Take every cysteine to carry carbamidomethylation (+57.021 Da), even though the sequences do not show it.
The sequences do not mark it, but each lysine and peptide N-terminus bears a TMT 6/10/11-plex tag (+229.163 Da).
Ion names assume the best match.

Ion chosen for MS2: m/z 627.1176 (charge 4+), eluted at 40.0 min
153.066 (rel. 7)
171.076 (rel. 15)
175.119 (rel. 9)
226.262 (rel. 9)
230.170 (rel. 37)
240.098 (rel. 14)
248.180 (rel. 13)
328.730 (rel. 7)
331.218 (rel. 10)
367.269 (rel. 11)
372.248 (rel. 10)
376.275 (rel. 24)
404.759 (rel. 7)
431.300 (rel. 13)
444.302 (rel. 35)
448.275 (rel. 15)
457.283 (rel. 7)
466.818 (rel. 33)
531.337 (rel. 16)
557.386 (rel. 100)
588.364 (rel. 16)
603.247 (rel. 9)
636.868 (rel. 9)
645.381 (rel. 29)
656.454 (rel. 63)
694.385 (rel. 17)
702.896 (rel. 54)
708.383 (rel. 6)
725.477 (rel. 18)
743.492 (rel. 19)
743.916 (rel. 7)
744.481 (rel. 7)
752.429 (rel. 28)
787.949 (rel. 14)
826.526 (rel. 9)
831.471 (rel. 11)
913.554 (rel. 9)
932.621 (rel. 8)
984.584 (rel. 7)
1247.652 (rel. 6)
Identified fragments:
m/z 376.275: y1
m/z 367.269: y2^2
m/z 431.300: y3^2
m/z 932.621: y4
m/z 466.818: y4^2
m/z 531.337: y5^2
m/z 588.364: y6^2
m/z 645.381: y7^2
m/z 702.896: y8^2
m/z 752.429: y9^2
m/z 787.949: y10^2
m/z 831.471: y11^2
m/z 331.218: b1
m/z 444.302: b2
m/z 557.386: b3
m/z 656.454: b4
m/z 743.492: b5
m/z 636.868: y7-NH3^2
m/z 694.385: y8-NH3^2
m/z 743.916: y9-NH3^2
m/z 725.477: b5-H2O
m/z 826.526: b6-H2O
m/z 913.554: b7-H2O
m/z 984.584: b8-H2O
m/z 230.170: whole tag
Best candidate: TLLVSTSAVDNNEAQKK [99%]
Mods: only the fixed ones | Chemical formula: C100[13C]12H192N25[15N]3O35 | Error: -0.2 ppm | Matched intensity: 81% | Cleavages seen: 16 of 16 | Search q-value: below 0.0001 | Organism: Homo sapiens | Residues the ladder does not order: none

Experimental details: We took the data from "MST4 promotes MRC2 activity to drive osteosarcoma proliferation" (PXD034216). The sample is from Homo sapiens. Digestion: trypsin. MS/MS on Orbitrap Fusion, fragmentation by HCD.